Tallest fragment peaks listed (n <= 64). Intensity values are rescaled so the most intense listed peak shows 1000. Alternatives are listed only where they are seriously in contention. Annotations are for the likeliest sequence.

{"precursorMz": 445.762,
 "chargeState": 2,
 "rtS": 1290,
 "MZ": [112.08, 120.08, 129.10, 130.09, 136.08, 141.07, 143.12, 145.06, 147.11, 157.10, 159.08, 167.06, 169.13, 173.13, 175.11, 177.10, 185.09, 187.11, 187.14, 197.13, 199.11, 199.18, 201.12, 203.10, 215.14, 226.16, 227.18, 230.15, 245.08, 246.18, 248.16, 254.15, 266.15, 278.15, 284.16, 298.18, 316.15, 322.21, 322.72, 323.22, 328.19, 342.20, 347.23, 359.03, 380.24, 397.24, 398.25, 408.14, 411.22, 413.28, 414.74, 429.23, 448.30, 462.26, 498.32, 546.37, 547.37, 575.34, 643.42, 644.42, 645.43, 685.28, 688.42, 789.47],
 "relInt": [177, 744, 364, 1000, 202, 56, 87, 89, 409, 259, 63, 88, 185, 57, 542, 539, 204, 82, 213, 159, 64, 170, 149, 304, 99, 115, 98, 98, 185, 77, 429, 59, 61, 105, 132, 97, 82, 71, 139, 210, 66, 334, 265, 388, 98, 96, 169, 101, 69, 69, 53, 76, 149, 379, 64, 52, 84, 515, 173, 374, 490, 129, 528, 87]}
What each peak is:
147.11,y(1) +K
248.16,y(2) +T
347.23,y(3) +V
462.26,y(4) +D
575.34,y(5) +I
688.42,y(6) +L
789.47,y(7) +T
203.10,b(2) +TT
129.10,y(1)-H2O
130.09,y(1)-NH3
230.15,y(2)-H2O
185.09,b(2)-H2O
298.18,b(3)-H2O
175.11,a(2)
316.15,internal DVT
328.19,internal IDV
342.20,internal LID
429.23,internal IDVT
Putative peptide: TTLIDVTK
Assignment confidence: toss-up, 50%
Runners-up: TTLLDVTK [toss-up, 50%]
Leucine and isoleucine cannot be told apart here.

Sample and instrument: The sample is from Homo sapiens. Sputum solubilised with DTT in PBS, centrifuged; RapiGest, iodoacetamide alkylation, trypsin digestion, Evotip C18 desalting; label-free nano-LC-MS/MS on Q Exactive HF, 35 min gradient, data-dependent top-16 HCD, positive mode. Sample conditions: material: sputum. Digestion enzyme: trypsin. For these measurements the instrument was Q Exactive HF.